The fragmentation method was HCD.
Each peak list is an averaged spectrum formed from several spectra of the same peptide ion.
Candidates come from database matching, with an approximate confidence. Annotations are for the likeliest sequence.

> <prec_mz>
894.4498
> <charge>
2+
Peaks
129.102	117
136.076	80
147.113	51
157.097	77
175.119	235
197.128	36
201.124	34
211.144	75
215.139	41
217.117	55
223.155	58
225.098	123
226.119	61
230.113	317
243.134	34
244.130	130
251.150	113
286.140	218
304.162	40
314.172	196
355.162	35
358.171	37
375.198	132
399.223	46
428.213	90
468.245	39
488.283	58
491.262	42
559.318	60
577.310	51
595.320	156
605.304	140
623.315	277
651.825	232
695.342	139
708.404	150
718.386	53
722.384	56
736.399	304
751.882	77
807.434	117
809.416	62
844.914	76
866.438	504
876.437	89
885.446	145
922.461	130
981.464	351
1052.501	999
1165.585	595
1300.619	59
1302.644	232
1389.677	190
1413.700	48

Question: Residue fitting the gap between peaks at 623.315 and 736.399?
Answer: That is a gap of 113.084, so it matches leucine or isoleucine (L/I) (residue mass 113.084).

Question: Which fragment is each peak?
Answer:
129.102 → a2
136.076 → imm(Y)
157.097 → b2
175.119 → y1
201.124 → internal LS
215.139 → internal EL-CO
223.155 → internal HL-CO
225.098 → internal SH
243.134 → internal EL
251.150 → internal HL
286.140 → b3
304.162 → y2
314.172 → internal IAE
358.171 → y3-NH3
375.198 → y3
399.223 → b4
468.245 → b5-H2O
488.283 → y4
559.318 → y5
595.320 → a6
605.304 → b6-H2O
623.315 → b6
651.825 → y12^2
695.342 → y13^2
708.404 → a7
718.386 → b7-H2O
722.384 → y6
736.399 → b7
751.882 → y14^2
807.434 → b8
809.416 → y7
844.914 → y16^2
866.438 → y8
885.446 → parent-H2O^2
922.461 → b9
981.464 → y9
1052.501 → y10
1165.585 → y11
1300.619 → b13
1302.644 → y12
1389.677 → y13
1413.700 → b14

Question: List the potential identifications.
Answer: VGELSHLADGSYAIAER, confident, 99%

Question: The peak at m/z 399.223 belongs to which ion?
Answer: The peak at m/z 399.223 is b4: the first 4 residues (VGEL), charge 1+.

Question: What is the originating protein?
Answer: Uncharacterized oxidoreductase YdhV (ydhV, P76192), residues 432 to 448.

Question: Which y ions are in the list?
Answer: y1, y2, y3, y4, y5, y6, y7, y8, y9, y10, y11, y12, y13, y14 and y16.